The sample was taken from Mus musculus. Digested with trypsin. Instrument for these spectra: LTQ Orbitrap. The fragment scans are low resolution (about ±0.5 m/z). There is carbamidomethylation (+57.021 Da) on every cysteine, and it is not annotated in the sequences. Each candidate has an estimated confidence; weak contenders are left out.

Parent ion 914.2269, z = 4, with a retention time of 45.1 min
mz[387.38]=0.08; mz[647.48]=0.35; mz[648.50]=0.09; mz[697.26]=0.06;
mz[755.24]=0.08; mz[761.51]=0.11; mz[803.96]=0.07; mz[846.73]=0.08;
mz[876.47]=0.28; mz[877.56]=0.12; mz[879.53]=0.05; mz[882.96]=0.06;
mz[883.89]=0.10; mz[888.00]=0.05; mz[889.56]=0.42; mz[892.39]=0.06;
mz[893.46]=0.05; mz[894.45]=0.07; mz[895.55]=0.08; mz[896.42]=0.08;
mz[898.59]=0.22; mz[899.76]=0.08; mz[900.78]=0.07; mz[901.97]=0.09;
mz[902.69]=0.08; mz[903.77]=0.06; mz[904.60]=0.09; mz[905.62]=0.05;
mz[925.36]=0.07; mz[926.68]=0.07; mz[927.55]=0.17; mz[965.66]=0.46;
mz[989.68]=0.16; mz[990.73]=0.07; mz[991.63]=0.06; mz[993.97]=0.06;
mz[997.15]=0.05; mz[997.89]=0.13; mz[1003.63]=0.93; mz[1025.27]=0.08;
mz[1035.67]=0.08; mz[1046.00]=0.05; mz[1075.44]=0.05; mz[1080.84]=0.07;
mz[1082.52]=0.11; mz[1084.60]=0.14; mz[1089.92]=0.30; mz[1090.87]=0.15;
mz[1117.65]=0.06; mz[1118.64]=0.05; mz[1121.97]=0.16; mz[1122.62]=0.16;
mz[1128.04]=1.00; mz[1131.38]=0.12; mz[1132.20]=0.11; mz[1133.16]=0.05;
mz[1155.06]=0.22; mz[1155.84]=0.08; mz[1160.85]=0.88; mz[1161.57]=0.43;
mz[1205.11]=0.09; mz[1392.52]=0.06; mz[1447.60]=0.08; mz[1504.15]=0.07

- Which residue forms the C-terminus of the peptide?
  R, arginine.

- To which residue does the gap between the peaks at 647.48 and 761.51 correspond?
  The observed gap, 114.03, agrees with the residue mass of asparagine (N), 114.04.

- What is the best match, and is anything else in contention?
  {"ILKNEANDPALKDELLAEANVM(+15.99)QQLDNPYIVR": 0.99}

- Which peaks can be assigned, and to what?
  387.38 is y3, 647.48 is y5, 648.50 is y5 isotope, 761.51 is y6, 876.47 is y7, 877.56 is y7 isotope, 889.56 is b16++, 898.59 is b8, 899.76 is b8 isotope, 925.36 is b17++, 989.68 is y8 or b18++, 1003.63 is b27+++, 1025.27 is b19++, 1082.52 is b20++, 1089.92 is b29+++, 1117.65 is y9, 1118.64 is y9 isotope, 1122.62 is b21-H2O++, 1128.04 is b30+++, 1160.85 is b31+++, 1161.57 is b11-H2O, 1205.11 is b22++, 1447.60 is b26++